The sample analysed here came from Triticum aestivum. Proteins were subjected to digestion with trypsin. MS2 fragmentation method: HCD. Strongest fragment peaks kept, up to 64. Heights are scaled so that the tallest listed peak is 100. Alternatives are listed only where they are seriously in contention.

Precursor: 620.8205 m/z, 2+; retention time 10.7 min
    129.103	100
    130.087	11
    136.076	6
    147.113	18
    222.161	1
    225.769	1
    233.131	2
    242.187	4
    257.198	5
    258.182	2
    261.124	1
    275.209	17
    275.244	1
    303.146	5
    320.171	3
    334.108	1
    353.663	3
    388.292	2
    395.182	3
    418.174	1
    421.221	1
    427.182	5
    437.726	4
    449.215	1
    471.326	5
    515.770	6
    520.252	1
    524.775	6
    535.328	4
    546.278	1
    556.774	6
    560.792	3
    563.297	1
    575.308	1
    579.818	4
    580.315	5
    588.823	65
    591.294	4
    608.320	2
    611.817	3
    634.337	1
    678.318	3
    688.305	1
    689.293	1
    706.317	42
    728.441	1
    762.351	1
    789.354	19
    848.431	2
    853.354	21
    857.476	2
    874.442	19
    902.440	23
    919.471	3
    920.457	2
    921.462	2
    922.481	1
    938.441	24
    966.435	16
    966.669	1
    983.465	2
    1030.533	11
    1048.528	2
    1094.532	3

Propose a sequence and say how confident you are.
YREAADM[+15.9949]IKK (99%)

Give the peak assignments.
{"y1": 147.113, "y2": 275.209, "y3": 388.292, "y4": 535.328, "b2": 320.171, "b3": 449.215, "b4": 520.252, "b5": 591.294, "b6": 706.317, "b6++": 353.663, "b7": 853.354, "b7++": 427.182, "b8": 966.435, "b9": 1094.532, "y1-H2O": 129.103, "y1-NH3": 130.087, "y2-H2O": 257.198, "y2-NH3": 258.182, "y8-CH4SO": 857.476, "b2-NH3": 303.146, "b6-H2O": 688.305, "b6-NH3": 689.293, "b7-CH4SO": 789.354, "b7-H2O++": 418.174, "b8-CH4SO": 902.440, "b9-CH4SO": 1030.533, "a3": 421.221, "a5": 563.297, "a6": 678.318, "a8": 938.441, "precursor-CH4SO++": 588.823, "precursor-H2O++": 611.817, "int ADM[+15.9949]": 334.108, "imm Y": 136.076}

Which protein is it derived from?
Ribulose bisphosphate carboxylase/oxygenase activase, chloroplastic (CFC21_052578, A0A9R1G912), residues 200 to 209 (not unique: other genes encoding it, 9).

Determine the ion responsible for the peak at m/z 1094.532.
Identity of m/z 1094.532: b9 - the first 9 residues (YREAADMIK), charge 1+.

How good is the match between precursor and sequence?
The calculated m/z is 620.8214, so the error is -1.4 ppm.